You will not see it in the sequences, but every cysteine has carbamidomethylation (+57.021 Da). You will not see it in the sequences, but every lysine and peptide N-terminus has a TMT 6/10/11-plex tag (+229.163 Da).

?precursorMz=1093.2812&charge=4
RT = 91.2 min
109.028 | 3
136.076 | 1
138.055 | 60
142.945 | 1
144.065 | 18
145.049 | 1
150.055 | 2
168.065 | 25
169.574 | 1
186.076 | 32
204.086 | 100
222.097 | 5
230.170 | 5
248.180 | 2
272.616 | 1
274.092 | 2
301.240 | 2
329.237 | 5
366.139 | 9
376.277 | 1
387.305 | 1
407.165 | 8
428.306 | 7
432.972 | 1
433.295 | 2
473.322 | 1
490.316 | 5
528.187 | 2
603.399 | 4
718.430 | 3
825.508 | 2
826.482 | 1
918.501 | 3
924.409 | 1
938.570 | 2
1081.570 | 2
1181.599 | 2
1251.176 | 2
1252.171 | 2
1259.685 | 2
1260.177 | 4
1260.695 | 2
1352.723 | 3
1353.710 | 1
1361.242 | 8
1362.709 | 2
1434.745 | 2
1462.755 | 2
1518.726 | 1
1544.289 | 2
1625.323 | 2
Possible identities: {"VVPGSGVLNGTQVYAEDLGGK, glycosylated (about 1851 Da of glycan, composition uncertain), taking the precursor as the M+1 isotope peak": "fairly confident"}
Measured neutral mass: 4369.096 Da
Marked peaks: 204.086 ox HexNAc, 138.055 ox HexNAc fragment, 186.076 ox HexNAc-H2O, 168.065 ox HexNAc-2H2O, 144.065 ox HexNAc fragment, 366.139 ox HexHexNAc, 1361.242 Y1++, 428.306 b2, 329.237 b1, 230.170 whole tag, 490.316 y3, 603.399 y4, 1260.177 Y0++ 13C, 918.501 y7, 718.430 y5, 1259.685 Y0++, 1081.570 y8, 825.508 b7, 433.295 y2, 301.240 a1, 528.187 ox Hex2HexNAc, 376.277 y1, 136.076 imm. Y

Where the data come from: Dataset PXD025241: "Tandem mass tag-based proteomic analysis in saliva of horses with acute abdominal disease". Origin (species): Equus caballus. Saliva collected by Salivette; acetone precipitation, DTT reduction, iodoacetamide alkylation, trypsin digestion, TMT 6-plex labelling with pooled internal standard; nano-LC (UltiMate 3000 RSLCnano) with Q Exactive Plus MS/MS. Sample conditions: material: saliva; mixed conditions: acute abdominal disease and healthy horses with pooled internal standard. The proteins had been digested by trypsin. Spectra from Q Exactive Plus.